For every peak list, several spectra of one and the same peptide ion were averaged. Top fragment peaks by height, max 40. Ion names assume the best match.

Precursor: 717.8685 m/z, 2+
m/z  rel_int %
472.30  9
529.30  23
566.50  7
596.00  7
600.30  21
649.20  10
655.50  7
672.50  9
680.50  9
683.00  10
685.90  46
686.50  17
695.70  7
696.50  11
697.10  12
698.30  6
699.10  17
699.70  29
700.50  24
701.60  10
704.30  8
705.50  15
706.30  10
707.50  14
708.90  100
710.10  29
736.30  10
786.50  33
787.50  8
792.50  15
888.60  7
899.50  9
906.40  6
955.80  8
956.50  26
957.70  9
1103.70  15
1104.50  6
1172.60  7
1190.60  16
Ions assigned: {"472.30": "y4", "529.30": "y5 +G", "600.30": "y6 +A", "786.50": "y8 +SV", "899.50": "y9 +I", "956.50": "y10 +G", "1103.70": "y11 +F", "1190.60": "y12 +S", "596.00": "y12^2+", "649.20": "b6", "736.30": "b7 +S", "906.40": "b9 +VA", "1172.60": "y12-18", "888.60": "b9-18", "708.90": "parent-18^2+", "787.50": "y8 13C", "1104.50": "y11 13C"}
Peptide: M(+15.99)PSFGISVAGPEVK (confidence 0.99)
Elemental formula: C64H103N15O20S | Cleavages seen: 9 of 13 | Residues whose order the peaks leave open: M1-P2, P11-K14

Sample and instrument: The material is from Rattus norvegicus. Fragmentation by CID. Expect fragment mass errors of up to 0.5 m/z.